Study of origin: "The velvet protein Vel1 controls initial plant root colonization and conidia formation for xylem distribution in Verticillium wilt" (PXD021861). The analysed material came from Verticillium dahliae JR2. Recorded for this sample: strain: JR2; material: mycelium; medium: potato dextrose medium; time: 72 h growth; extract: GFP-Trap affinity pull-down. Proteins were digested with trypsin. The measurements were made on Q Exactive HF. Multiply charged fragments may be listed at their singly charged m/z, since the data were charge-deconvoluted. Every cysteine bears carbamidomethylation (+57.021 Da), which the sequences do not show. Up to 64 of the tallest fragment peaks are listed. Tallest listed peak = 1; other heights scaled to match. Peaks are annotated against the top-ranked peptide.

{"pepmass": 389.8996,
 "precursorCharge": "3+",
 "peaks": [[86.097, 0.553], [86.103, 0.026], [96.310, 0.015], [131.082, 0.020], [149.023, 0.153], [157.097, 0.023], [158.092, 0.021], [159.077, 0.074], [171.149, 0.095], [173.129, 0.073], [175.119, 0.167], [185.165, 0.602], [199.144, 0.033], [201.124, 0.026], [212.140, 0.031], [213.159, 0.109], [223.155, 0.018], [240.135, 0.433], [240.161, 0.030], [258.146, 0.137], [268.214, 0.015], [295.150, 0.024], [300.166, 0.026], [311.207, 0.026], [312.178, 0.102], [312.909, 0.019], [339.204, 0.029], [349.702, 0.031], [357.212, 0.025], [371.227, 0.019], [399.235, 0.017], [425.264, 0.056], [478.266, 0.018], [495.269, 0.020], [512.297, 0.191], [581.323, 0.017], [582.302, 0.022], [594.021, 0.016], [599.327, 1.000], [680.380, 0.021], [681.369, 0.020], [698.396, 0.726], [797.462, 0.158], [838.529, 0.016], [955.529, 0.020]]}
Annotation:
| m/z | ion |
|---|---|
| 599.327 | b_6 |
| 698.396 | b_7 |
| 185.165 | int(LV-CO) |
| 86.097 | L/I immonium |
| 240.135 | b_3-H2O |
| 175.119 | y_1 |
| 797.462 | b_8 |
| 258.146 | b_3 |
| 213.159 | int(LV) |
| 171.149 | int(VV-CO) |
| 199.144 | int(VV) |
| 158.092 | y_1-NH3 |
| 680.380 | b_7-H2O |
Shortlist:
1) SVAMPLVVVPR: 40%
2) anything else: 60%
Neutral mass: 1166.677 Da